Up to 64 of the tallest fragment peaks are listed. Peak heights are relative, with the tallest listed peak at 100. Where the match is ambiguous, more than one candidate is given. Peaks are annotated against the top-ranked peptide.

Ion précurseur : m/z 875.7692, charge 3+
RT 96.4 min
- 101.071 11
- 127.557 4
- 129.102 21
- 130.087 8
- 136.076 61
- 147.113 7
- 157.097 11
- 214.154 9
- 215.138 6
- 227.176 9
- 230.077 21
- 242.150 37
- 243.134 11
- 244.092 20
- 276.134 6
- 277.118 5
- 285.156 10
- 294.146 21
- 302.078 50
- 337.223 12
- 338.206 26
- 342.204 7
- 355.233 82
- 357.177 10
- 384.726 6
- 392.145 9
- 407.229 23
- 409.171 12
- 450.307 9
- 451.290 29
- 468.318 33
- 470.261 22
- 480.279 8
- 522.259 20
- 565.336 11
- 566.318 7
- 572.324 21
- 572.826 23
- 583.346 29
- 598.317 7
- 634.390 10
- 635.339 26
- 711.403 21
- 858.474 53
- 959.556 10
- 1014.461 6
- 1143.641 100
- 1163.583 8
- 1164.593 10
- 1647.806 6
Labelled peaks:
- 147.11: y(1)+
- 407.23: y(3)+
- 634.39: y(5)+
- 959.56: y(8)+
- 480.28: y(8)++
- 1143.64: y(10)+
- 572.32: y(10)++
- 157.10: b(2)+
- 285.16: b(3)+
- 130.09: y(1)-NH3+
- 129.10: a(2)+
- 101.07: imm Q
- 136.08: imm Y
- 572.83: y(10)++ isotope
Sequence: GVQM[+15.9949]M[+15.9949]LDAVNDYLPSPLDVKPYK (fairly confident)
Mods: oxidation on M4 and oxidation on M5
Monoisotopic mass: 2624.2866 Da
Bonds covered: 7 of 22
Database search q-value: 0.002
Order not shown by the fragments: G1-V2, M4-L13, P14-S15, P16-D18, V19-K20, P21-Y22

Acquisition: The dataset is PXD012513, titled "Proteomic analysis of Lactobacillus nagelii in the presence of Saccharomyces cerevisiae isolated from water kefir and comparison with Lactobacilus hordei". The sample: organism: Liquorilactobacillus hordei; strain: TMW 1.1822; material: whole culture cells; treatment: none (single culture); time: 10 hour; medium: water kefir medium. The digest was prepared with trypsin. Measured on Q Exactive HF (HCD).